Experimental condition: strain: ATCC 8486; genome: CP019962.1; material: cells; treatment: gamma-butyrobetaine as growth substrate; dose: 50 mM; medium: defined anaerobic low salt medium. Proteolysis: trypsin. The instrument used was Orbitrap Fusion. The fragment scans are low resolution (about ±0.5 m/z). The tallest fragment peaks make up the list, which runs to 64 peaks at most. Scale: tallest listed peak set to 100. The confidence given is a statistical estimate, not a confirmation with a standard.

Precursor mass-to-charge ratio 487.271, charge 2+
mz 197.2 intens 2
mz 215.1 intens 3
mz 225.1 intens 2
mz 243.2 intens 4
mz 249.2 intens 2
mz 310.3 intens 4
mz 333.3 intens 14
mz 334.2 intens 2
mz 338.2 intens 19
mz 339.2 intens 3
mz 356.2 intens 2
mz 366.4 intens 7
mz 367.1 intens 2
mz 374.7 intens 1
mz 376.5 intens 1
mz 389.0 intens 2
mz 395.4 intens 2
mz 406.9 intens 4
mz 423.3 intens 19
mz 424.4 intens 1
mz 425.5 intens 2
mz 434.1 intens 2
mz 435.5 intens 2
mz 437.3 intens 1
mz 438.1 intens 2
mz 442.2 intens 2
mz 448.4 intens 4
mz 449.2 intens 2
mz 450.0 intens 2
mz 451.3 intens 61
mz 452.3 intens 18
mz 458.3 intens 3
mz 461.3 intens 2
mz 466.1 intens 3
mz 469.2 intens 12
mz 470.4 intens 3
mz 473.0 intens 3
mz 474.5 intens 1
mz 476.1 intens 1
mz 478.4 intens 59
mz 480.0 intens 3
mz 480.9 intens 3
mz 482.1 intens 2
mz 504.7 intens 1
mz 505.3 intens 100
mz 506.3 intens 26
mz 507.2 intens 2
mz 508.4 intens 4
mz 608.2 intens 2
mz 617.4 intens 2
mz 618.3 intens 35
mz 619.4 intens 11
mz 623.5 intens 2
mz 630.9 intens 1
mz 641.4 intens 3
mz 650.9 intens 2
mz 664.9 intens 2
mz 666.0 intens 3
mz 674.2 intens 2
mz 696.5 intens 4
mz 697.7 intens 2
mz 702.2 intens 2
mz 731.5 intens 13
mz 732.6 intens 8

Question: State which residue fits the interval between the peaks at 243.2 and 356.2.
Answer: The interval measures 113.0 and matches leucine or isoleucine (L/I), residue mass 113.1.

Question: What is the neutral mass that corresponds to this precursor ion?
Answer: First m/z − 1.00728, then × 2: 972.527 Da.

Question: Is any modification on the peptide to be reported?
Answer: Modifications to report: none.

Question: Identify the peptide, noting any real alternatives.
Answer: EIIIGDWK, almost certain, 99%

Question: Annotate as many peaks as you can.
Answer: a2 = 215.1 | b2 = 243.2 | y2 = 333.3 | b3-H2O = 338.2 | b3 = 356.2 | y6²⁺ = 366.4 | y3 = 448.4 | y3 M+1 = 449.2 | b4-H2O = 451.3 | b4-H2O M+1 = 452.3 | b4 = 469.2 | b4 M+1 = 470.4 | prec-H2O²⁺ = 478.4 | y4 = 505.3 | y4 M+1 = 506.3 | b5-H2O = 508.4 | y5 = 618.3 | y5 M+1 = 619.4 | b6 = 641.4 | y6 = 731.5 | y6 M+1 = 732.6

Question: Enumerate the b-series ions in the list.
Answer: b2, b3, b4 and b6.

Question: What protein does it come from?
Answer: Class I SAM-dependent methyltransferase (PTZ04_19800, A0ABT5UY60), residues 4 to 11 (not unique: other genes encoding it, 2).

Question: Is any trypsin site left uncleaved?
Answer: Missed cleavages: none.